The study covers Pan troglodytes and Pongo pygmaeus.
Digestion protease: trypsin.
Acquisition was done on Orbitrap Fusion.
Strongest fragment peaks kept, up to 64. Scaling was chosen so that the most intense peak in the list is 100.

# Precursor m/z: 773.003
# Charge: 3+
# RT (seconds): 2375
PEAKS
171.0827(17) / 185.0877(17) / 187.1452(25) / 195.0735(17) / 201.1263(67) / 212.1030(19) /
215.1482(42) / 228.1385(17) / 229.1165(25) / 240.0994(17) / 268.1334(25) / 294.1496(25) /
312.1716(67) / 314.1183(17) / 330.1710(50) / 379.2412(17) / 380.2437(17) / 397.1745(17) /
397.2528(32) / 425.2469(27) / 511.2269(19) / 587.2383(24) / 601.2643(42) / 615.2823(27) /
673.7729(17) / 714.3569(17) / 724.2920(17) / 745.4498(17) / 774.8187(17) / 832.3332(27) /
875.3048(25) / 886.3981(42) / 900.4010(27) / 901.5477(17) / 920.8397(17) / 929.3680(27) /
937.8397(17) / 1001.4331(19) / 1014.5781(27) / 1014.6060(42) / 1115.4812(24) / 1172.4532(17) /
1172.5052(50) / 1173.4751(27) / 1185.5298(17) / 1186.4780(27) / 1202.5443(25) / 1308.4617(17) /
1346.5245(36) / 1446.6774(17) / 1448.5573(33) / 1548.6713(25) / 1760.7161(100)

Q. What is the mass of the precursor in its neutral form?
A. 2315.987 Da = 3 × (m/z − 1.00728).

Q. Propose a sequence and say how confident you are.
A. EVTINPDTTC[+71.0371]GNDWVC[+57.0215]EHR (0.90)

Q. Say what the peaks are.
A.
a2: 201.13
int(NP): 212.10
b2: 229.12
b3: 330.17
b4-H2O: 425.25
y10^2: 673.77
y11^2: 724.29
y12^2: 774.82
y13^2: 832.33
y6: 886.40
y15-NH3^2: 929.37
y7: 1001.43
y8: 1115.48
y9: 1172.51
b11-NH3: 1185.53
b11: 1202.54
y10: 1346.52
y14: 1760.72